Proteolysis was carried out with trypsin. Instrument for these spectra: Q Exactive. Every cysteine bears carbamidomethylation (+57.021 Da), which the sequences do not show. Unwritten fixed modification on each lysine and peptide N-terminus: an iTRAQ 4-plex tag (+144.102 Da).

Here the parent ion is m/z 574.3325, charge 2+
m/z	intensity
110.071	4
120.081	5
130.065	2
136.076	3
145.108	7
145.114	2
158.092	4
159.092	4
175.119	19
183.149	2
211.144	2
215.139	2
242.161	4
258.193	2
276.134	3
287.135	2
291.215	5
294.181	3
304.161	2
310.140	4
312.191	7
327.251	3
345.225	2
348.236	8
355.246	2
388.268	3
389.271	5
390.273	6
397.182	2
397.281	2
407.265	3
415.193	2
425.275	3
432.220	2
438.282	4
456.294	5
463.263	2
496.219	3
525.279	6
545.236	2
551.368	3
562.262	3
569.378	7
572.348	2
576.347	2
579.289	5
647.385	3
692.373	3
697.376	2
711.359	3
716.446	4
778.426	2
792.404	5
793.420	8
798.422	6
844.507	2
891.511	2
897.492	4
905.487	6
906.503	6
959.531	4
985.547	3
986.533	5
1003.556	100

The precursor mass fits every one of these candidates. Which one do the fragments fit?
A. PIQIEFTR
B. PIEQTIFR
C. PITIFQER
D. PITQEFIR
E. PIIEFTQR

The peptide is PITIFQER (C). Matches among the b and y ions: 5 for A, 5 for B, 13 for C, 7 for D and 5 for E.

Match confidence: very strong
Peak identities: {"y(1)": 175.119, "y(6)": 793.420, "whole tag": 145.108, "b(4)": 569.378, "y(7)": 906.503, "Imm-F": 120.081, "b(3)": 456.294, "y(4)": 579.289, "b(5)": 716.446, "b(1)": 242.161, "y(1)-NH3": 158.092, "b(3)-H2O": 438.282, "y(5)": 692.373, "y(4)-NH3": 562.262, "a(2)": 327.251, "b(4)-H2O": 551.368, "b(2)": 355.246, "y(3)-NH3": 415.193, "y(2)-NH3": 287.135, "b(6)": 844.507, "y(3)": 432.220, "y(2)": 304.161}